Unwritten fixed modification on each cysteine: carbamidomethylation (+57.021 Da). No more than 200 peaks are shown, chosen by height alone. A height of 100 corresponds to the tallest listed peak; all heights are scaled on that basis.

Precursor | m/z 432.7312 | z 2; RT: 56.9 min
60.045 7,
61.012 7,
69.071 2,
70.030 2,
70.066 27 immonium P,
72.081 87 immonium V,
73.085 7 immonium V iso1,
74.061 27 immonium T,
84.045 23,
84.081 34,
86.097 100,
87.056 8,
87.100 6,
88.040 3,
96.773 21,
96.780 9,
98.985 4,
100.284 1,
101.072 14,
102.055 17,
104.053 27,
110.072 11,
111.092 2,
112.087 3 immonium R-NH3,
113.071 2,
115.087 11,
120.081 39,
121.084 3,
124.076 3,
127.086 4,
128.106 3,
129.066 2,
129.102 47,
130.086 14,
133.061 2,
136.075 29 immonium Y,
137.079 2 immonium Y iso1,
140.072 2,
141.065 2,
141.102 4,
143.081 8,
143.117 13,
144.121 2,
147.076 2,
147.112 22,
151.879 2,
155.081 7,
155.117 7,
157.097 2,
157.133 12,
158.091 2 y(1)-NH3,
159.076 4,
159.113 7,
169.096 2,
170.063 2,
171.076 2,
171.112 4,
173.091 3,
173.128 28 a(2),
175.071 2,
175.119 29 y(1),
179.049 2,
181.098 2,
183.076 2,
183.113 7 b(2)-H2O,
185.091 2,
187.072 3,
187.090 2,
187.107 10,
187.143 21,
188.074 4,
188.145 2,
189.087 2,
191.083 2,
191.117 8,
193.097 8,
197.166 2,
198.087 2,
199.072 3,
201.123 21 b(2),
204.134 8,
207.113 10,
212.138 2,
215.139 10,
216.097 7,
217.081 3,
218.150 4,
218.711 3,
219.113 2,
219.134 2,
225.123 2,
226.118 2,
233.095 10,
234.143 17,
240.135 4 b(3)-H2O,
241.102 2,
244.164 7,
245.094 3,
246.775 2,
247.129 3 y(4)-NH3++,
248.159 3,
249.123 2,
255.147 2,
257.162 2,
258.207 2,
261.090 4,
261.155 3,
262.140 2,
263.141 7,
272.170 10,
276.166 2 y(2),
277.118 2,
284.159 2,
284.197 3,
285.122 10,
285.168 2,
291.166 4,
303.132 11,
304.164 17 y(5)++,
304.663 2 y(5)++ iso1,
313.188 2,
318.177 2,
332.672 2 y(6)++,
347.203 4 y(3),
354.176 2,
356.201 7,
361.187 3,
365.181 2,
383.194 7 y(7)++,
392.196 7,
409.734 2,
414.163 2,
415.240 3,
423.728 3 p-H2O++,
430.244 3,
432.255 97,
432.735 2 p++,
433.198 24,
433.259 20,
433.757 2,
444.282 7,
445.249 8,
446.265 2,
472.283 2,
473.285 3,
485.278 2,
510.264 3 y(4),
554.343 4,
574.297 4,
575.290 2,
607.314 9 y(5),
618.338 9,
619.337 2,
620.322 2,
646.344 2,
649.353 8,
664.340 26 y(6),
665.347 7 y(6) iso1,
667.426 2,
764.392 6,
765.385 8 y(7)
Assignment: VTGPYATR
Match confidence: 99%
Theoretical neutral mass: 863.4501 Da
Bond coverage: 7 of 7
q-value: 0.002
Precursor neutral mass: 863.448 Da
Residues whose order the peaks leave open: none

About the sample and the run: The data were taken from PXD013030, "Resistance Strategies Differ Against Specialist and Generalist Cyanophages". The sample: organism: Synechococcus; treatment: cyanophage infection. Peptides were generated by digestion with trypsin. Measured on Q Exactive (HCD).